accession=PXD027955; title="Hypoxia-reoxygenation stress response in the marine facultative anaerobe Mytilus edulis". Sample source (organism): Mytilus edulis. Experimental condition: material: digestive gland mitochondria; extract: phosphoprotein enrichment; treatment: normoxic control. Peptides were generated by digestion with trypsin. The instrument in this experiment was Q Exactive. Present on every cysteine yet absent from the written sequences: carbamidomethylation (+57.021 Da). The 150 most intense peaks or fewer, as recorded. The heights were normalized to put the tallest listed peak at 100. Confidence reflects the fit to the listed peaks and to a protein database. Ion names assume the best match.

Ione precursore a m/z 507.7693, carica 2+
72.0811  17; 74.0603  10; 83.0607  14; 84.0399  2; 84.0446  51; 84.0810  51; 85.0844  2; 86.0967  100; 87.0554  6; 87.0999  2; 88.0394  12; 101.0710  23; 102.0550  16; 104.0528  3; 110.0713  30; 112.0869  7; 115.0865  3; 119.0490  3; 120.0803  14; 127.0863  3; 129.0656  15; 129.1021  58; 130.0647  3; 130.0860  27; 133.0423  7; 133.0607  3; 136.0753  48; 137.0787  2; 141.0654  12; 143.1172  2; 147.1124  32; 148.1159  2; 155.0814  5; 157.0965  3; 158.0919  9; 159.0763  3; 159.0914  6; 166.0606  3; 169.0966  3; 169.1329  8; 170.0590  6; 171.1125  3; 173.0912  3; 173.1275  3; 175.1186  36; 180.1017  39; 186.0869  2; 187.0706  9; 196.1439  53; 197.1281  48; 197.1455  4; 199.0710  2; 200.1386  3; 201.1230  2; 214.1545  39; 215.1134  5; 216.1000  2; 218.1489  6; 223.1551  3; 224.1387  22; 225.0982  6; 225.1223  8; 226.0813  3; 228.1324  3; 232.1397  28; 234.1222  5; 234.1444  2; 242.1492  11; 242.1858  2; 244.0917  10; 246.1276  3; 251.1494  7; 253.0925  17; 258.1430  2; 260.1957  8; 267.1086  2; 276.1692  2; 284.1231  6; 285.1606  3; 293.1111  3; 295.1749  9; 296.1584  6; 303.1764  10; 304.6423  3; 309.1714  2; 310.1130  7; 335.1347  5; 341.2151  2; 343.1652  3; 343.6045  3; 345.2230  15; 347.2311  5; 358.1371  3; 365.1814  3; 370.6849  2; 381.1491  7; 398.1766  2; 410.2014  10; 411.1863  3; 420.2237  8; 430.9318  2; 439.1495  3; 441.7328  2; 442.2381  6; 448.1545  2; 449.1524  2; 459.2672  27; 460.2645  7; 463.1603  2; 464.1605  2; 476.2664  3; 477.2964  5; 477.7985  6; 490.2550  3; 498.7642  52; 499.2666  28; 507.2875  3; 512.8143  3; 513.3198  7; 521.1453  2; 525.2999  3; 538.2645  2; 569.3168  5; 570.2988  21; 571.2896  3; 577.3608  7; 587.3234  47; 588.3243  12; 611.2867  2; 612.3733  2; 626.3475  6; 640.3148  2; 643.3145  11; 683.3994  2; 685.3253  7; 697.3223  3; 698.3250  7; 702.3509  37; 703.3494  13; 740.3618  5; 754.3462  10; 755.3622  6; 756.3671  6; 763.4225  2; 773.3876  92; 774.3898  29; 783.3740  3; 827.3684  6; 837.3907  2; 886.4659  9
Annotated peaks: 175.1186 y1, 232.1397 y2, 345.2230 y3, 459.2672 y4, 587.3234 y5, 702.3509 y6, 773.3876 y7, 886.4659 y8, 242.1492 b2, 158.0919 y1-17, 215.1134 y2-17, 442.2381 y4-17, 570.2988 y5-17, 685.3253 y6-17, 343.1652 y6-17^2, 224.1387 b2-18, 225.1223 b2-17, 295.1749 b3-18, 296.1584 b3-17, 410.2014 b4-18, 411.1863 b4-17, 538.2645 b5-18, 101.0710 a1, 214.1545 a2, 498.7642 parent-18^2, 143.1172 LG-28 internal, 159.0763 AD-28 internal, 171.1125 LG internal, 187.0706 AD internal, 200.1386 NL-28 internal, 228.1324 NL internal, 244.0917 DQ internal, 358.1371 DQN internal, 84.0446 imm Q-17, 86.0967 imm L/I, 87.0554 imm N, 88.0394 imm D, 112.0869 imm R-17, 87.0999 imm L/I+i, 499.2666 parent-18^2+i, 588.3243 y5+i, 703.3494 y6+i, 774.3898 y7+i
Hits: {"QLADQNLGR": "firm, 99%"}
Elemental formula: C41H71N15O15; Monoisotopic mass: 1013.5254 Da; Error: -1.3 ppm; Backbone bonds with an ion: 8 of 8; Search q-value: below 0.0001; Measured neutral mass: 1013.524 Da